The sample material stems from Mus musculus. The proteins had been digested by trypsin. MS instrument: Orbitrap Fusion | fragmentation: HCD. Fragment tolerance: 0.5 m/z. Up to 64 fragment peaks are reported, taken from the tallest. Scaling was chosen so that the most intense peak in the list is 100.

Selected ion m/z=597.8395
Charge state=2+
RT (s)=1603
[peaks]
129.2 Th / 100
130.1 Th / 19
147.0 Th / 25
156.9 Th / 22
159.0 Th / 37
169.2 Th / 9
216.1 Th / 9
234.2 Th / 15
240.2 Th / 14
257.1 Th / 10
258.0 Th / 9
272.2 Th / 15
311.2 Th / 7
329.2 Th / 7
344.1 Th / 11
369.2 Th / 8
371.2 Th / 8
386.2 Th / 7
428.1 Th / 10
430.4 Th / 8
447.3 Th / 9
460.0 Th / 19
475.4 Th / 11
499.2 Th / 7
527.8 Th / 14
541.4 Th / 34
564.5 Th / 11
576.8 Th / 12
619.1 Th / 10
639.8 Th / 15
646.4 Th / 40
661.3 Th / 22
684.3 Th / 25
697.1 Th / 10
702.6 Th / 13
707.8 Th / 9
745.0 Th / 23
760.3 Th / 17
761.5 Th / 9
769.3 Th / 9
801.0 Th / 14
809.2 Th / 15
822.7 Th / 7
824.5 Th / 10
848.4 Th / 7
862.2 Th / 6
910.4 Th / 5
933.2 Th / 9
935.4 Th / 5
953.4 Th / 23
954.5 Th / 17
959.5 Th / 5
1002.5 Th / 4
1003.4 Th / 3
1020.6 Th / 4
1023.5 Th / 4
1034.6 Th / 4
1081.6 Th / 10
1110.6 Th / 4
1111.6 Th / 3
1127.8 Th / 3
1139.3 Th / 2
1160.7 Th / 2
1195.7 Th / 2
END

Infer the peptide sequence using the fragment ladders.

The neutral mass of the precursor (m/z 597.8395, 2+) is 1193.664 Da.

The y-ion series, read from the C-terminus, with a start of 19.018 (water plus a proton):
y1 147.0: +128.0 = K/Q
y2 234.2: +87.2 = S
y? 661.3: +427.1 = residues left unassigned
y? 824.5: +163.2 = Y
y? 953.4: +128.9 = E
y? 1081.6: +128.2 = K/Q
From: last y ion; to: whole peptide (MH+); difference: 113.1 = L/I

In the b series, reading runs from the N-terminus and begins at a proton (1.007):
b? 371.2: +370.2 = residues left unassigned
b? 848.4: +477.2 = residues left unassigned
Last b -> MH+ - H2O (whole peptide): 328.3 = residues left unassigned

Between the cleavages of b 848.4 and y 661.3, by the precursor mass: 314.0 = maybe K/Q + W; order not shown
Between the cleavages of b 848.4 and y 234.2, by the precursor mass: 113.1 = L/I

So far the sequence reads L(K/Q)EY(314.0 Da)LS(K/Q), with masses in place of the unread parts. I and L are not distinguished.

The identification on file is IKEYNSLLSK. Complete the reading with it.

314.0 Da is NSL, whose residues add up to 314.159.
Peptide mass: 1193.666 Da (calculated).

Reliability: confident, 99%
Assigned peaks:
mz,ion
147.0,y1
234.2,y2
661.3,y6
824.5,y7
953.4,y8
1081.6,y9
541.4,y9^2+
371.2,b3
848.4,b7
129.2,y1-H2O
216.1,y2-H2O
329.2,y3-H2O
935.4,y8-H2O
1020.6,a9
954.5,y8 iso1